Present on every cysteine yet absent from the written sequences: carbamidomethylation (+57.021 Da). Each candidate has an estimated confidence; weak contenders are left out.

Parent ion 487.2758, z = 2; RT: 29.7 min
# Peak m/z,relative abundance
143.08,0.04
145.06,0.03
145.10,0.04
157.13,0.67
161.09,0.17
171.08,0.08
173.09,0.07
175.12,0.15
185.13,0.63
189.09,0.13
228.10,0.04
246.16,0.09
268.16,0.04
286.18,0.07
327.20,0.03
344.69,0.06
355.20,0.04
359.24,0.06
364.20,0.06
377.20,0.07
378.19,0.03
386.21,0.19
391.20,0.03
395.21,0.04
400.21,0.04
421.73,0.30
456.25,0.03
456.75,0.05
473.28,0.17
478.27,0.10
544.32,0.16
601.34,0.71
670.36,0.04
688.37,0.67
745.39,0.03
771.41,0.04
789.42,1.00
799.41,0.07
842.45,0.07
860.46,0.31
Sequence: LATSGANLAR
Est. probability: 0.99
Elemental formula: C40H72N14O14
Theoretical neutral mass: 972.5352 Da
Mass error: +1.9 ppm
Share of listed intensity explained: 92%
Backbone bonds with an ion: 9 of 9
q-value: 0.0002
Protein match: Photosystem I reaction center subunit N, chloroplastic (AXG93_2779s1190, A0A176W4N1)
Residues: 100-109
Organism: Marchantia polymorpha
Neutral mass: 972.537 Da
Matched peaks: 789.42 [y8] | 601.34 [y6] | 157.13 [a2] | 688.37 [y7] | 185.13 [b2] | 860.46 [y9] | 421.73 [y9-H2O^2] | 386.21 [y8-H2O^2] | 473.28 [y4] | 161.09 [int TS-CO] | 544.32 [y5] | 175.12 [y1] | 189.09 [int TS] | 478.27 [precursor-H2O^2] | 246.16 [y2] | 171.08 [int TS-H2O] | 286.18 [b3] | 842.45 [y9-H2O] | 173.09 [int AT] | 344.69 [y7^2] | 359.24 [y3] | 268.16 [b3-H2O] | 771.41 [y8-H2O] | 395.21 [y8^2] | 355.20 [b4-H2O] | 145.10 [int AT-CO] | 670.36 [y7-H2O] | 145.06 [int SG] | 456.25 [y4-NH3]

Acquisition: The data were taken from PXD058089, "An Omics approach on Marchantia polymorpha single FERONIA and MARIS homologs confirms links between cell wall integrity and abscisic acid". Sample species: Marchantia polymorpha. Thalli with rhizoids ground, urea/DTT extraction, chloroform-methanol precipitation, trypsin digest; pooled library SCX StageTip fractionation; EASY-nLC 1200 C18 nanoLC, Q Exactive Plus, data-dependent Top15 HCD. Sample details: run type: fraction series; material: thallus with rhizoids; pooled conditions: Tak-1, Tak-2, Mpfer-1, Mpmri-1; extract: strong cation exchange fractionation; fraction: SCX fraction 6. Proteins were subjected to digestion with trypsin. Instrument = Q Exactive Plus; fragmentation = HCD.